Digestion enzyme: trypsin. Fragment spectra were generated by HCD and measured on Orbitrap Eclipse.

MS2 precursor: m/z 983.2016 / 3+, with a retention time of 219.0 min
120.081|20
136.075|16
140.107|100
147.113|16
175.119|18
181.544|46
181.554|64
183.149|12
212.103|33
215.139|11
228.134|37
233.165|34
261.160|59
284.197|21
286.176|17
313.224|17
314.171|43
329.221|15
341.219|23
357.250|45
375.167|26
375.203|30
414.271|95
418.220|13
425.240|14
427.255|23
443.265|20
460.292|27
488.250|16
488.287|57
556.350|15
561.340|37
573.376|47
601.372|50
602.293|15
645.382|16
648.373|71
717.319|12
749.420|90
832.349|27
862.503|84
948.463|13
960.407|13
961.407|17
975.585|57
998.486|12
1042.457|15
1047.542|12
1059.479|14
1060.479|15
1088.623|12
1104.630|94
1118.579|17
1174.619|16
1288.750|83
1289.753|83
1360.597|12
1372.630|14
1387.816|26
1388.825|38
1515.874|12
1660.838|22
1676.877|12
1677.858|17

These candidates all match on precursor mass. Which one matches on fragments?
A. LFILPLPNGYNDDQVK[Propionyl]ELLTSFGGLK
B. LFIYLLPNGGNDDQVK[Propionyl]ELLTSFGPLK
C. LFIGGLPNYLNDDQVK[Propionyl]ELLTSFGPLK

Selected: C, LFIGGLPNYLNDDQVK[Propionyl]ELLTSFGPLK. Ion types: b and y; matched: 2 for A, 14 for B and 16 for C.

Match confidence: strong, 90%
What each peak is: y1 (147.113), y3 (357.250), y4 (414.271), y5 (561.340), y6 (648.373), y7 (749.420), y8 (862.503), y9 (975.585), y10 (1104.630), y11 (1288.750), y12 (1387.816), y13 (1515.874), b2 (261.160), b5 (488.287), b6 (601.372), b10 (1088.623), a2 (233.165), a5 (460.292), a6 (573.376), internal PN (212.103), internal LT (215.139), internal LN (228.134), internal VK[Propionyl] (284.197), internal K[Propionyl]E-CO (286.176), internal K[Propionyl]E (314.171), internal IGGL (341.219), internal PNY (375.167), internal FIGG (375.203), internal K[Propionyl]EL (427.255), internal LPNY (488.250), internal PNYLN (602.293), internal PNYLND (717.319), imm. F (120.081), imm. Y (136.075), y11 13C (1289.753), y12 13C (1388.825)